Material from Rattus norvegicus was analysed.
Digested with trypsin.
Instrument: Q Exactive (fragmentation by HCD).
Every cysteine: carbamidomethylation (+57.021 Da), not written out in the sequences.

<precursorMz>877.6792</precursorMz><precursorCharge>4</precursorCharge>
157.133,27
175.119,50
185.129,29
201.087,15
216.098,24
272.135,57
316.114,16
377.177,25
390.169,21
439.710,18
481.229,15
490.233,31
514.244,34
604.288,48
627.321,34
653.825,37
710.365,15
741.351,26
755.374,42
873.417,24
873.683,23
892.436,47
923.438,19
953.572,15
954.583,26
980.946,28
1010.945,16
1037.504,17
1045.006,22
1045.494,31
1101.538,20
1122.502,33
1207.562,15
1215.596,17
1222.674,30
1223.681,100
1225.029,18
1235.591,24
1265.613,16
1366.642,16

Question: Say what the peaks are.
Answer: 175.119 is y1; 377.177 is y3; 514.244 is y4; 627.321 is y5; 755.374 is y6; 892.436 is y7; 923.438 is y15^2; 980.946 is y16^2; 1045.006 is y17^2; 1101.538 is y18^2; 1215.596 is y20^2; 272.135 is b2; 741.351 is b7; 439.710 is b8^2; 490.233 is b9^2; 1207.562 is b11; 604.288 is b11^2; 653.825 is b12^2; 710.365 is b13^2; 481.229 is b9-H2O^2; 873.417 is prec-NH3^4; 216.098 is internal SQ

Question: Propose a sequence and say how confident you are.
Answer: RDPSVGEHTVEVLKDYGFSQEEIHQLHSDR - confident

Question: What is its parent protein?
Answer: Alpha-methylacyl-CoA racemase (Amacr, P70473), residues 342 to 371.

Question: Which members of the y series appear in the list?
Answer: y1, y3, y4, y5, y6, y7, y15, y16, y17, y18 and y20.